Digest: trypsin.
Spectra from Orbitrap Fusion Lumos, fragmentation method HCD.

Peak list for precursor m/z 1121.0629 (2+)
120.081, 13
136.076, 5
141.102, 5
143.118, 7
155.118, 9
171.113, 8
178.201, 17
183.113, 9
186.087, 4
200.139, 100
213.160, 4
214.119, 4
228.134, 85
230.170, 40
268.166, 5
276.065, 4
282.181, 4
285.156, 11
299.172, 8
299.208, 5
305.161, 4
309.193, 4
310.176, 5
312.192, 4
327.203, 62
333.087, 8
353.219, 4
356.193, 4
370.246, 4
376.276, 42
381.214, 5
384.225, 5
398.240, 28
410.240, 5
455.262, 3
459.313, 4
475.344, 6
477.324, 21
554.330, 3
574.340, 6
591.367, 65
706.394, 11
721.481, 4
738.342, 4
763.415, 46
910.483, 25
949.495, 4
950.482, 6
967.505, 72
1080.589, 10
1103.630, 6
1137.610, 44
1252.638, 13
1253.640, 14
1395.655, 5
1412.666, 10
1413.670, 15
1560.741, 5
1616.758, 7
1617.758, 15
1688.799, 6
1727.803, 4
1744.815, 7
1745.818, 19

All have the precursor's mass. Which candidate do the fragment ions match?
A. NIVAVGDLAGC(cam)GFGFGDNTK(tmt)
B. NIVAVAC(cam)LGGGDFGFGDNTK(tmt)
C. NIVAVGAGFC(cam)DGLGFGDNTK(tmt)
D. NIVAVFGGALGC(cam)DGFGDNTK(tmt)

The answer is C.

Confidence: near certain
Fragment matches: 200.139 a2+, 228.134 b2+, 967.505 y7+, 591.367 y3+, 327.203 b3+, 763.415 y5+, 1137.610 y9+, 376.276 y1+, 230.170 whole tag, 398.240 b4+, 910.483 y6+, 477.324 y2+, 1413.670 y11+ 13C, 1253.640 y10+ 13C, 120.081 imm(F), 1252.638 y10+, 285.156 internal VGAG, 706.394 y4+, 1412.666 y11+, 1080.589 y8+, 171.113 internal VA, 333.087 internal C(cam)DG, 299.172 internal AVGA, 1616.758 y13+, 1744.815 y15+, 143.118 internal VA-CO, 950.482 y7-NH3+, 574.340 y3-NH3+, 310.176 b3-NH3+, 299.208 a3+, 381.214 b4-NH3+, 370.246 a4+, 309.193 b3-H2O+, 459.313 y2-H2O+, 186.087 internal GAG, 1727.803 y15-NH3+, 949.495 y7-H2O+, 213.160 internal IV, 276.065 internal C(cam)D, 554.330 b6+